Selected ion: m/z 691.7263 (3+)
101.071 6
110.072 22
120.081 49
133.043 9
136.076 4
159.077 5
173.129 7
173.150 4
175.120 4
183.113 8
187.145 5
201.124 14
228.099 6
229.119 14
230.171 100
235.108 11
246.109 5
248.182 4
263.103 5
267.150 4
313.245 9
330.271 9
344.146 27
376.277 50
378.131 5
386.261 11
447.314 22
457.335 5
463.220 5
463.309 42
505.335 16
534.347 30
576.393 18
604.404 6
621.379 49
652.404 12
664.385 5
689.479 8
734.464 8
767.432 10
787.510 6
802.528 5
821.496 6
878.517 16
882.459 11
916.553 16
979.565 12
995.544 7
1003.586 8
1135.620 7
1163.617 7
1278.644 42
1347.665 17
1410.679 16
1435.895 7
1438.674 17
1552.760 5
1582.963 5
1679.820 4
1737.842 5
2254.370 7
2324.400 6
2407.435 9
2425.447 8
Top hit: LDDFFK[TMT6plex]VTGSLSSAK[TMT6plex]
Probability correct: 0.99
Not ruled out: -
Monoisotopic mass: 2072.1560 Da
Matched intensity: 52%
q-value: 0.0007
Species: Homo sapiens
Order taken from the database: L1-D2
Ions assigned: {"y1": 376.277, "y2": 447.314, "y3": 534.347, "y4": 621.379, "y5": 734.464, "y6": 821.496, "y7": 878.517, "y8": 979.565, "y10": 1435.895, "y11": 1582.963, "b2": 229.119, "b3": 344.146, "b6": 995.544, "a2": 201.124, "int(TGS-H2O)": 228.099, "int(TGS)": 246.109, "int(DDF)": 378.131, "int(FK[TMT6plex]V)": 604.404, "int(FFK[TMT6plex])": 652.404, "int(DFFK[TMT6plex])": 767.432, "immonium F": 120.081, "intact tag": 230.171}

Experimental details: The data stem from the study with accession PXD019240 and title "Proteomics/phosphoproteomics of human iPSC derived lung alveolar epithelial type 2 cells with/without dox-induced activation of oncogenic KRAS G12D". The sample was obtained from Homo sapiens. Recorded for this sample: strain: iPSC line with NKX2-1 GFP and SFTPC tdTomato reporters; material: iPSC-derived alveolar epithelial type 2 cells; genotype: doxycycline-inducible KRAS G12D in AAVS1; extract: whole proteome; tmt mix: doxycycline vs vehicle. Protease for the digest: trypsin. Acquisition instrument: Q Exactive HF-X. Where isotope peaks gave a fragment's charge, it was converted to its singly charged m/z.